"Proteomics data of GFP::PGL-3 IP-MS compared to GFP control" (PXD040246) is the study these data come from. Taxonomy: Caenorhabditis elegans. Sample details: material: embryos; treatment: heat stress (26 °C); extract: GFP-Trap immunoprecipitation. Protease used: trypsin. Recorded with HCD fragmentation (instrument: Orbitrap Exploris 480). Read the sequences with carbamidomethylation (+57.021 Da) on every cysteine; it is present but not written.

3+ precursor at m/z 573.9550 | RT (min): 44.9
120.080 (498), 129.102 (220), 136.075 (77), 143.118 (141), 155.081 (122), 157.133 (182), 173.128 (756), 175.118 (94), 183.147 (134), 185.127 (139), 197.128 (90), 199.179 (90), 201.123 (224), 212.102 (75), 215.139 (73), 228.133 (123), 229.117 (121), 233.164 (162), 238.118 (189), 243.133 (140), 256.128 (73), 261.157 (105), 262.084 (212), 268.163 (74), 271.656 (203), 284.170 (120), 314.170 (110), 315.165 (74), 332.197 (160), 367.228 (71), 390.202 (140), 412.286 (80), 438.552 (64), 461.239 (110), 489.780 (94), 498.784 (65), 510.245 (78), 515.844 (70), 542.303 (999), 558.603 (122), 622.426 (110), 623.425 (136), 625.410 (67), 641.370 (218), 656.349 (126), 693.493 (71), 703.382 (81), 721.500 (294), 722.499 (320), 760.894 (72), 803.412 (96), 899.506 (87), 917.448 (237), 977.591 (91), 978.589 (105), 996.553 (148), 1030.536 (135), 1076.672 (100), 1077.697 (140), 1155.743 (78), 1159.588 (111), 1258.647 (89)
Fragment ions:
ion	m/z
y2 +HK	284.170
y5 +LCV	656.349
y8 +INF	1030.536
y9 +E	1159.588
y10 +V	1258.647
b2 +TV	201.123
b3 +N	315.165
b7	803.412
b8 +N	917.448
y1-18	129.102
a2	173.128
LCVH internal	510.245
imm F	120.080
Matches:
1. TVNM[Oxidation]VEINFLCVHK, 99%
Mods: oxidation on M4
Molecular formula: C75H122N20O22S2
Error: -3.0 ppm
Bond coverage: 9 of 13
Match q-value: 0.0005
From protein: Probable glycylpeptide N-tetradecanoyltransferase (nmt-1, P46548)
Protein positions: 192-205
Species: Caenorhabditis elegans
Measured neutral mass: 1718.843 Da
Order not fixed by the main ion series: T1-V2, L10-V12, H13-K14